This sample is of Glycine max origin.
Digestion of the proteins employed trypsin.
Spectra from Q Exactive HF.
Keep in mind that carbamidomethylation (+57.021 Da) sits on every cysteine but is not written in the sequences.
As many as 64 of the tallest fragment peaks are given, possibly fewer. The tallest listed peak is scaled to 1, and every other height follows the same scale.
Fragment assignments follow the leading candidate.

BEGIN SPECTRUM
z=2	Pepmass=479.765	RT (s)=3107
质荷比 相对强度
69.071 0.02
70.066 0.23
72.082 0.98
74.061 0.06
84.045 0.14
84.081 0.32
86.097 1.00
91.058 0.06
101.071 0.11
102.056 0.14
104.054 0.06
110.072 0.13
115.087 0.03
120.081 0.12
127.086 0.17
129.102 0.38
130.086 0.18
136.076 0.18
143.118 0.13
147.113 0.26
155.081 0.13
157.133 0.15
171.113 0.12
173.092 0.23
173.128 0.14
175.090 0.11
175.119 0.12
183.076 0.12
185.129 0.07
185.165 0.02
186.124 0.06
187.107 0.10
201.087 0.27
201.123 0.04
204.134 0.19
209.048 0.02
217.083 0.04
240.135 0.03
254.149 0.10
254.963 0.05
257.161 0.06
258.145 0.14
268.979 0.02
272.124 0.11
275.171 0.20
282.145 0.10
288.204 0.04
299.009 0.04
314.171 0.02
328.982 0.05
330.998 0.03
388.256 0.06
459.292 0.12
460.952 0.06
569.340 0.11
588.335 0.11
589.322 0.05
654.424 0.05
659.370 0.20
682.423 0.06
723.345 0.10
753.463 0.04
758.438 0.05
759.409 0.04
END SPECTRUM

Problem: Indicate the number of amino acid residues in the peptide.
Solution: The peptide has 9 residues.

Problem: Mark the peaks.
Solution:
  72.08 Imm-V
  84.05 Imm-E-H2O
  84.08 Imm-K-NH3
  86.10 Imm-L/I
  101.07 Imm-Q
  102.06 a1
  129.10 y1-H2O
  130.09 y1-NH3
  143.12 internal-AV-CO
  147.11 y1
  157.13 internal-AL-CO
  171.11 internal-AV
  173.09 a2
  183.08 b2-H2O
  185.13 internal-AL
  201.09 b2
  257.16 y2-H2O
  258.15 y2-NH3
  272.12 internal-AEA
  275.17 y2
  282.15 b3-H2O
  314.17 internal-EAL
  388.26 y3
  459.29 y4
  588.34 y5
  659.37 y6
  758.44 y7

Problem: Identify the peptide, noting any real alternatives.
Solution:
* EAVAEALQK (confidence 99%)

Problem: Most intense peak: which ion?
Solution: The peak at m/z 86.097 is Imm-L/I: the immonium ion of leucine or isoleucine.

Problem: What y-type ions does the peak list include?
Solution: y1, y2, y3, y4, y5, y6 and y7.

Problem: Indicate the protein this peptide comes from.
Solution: valine--tRNA ligase (LOC100798111, A0A0R0I5G1), residues 471 to 479.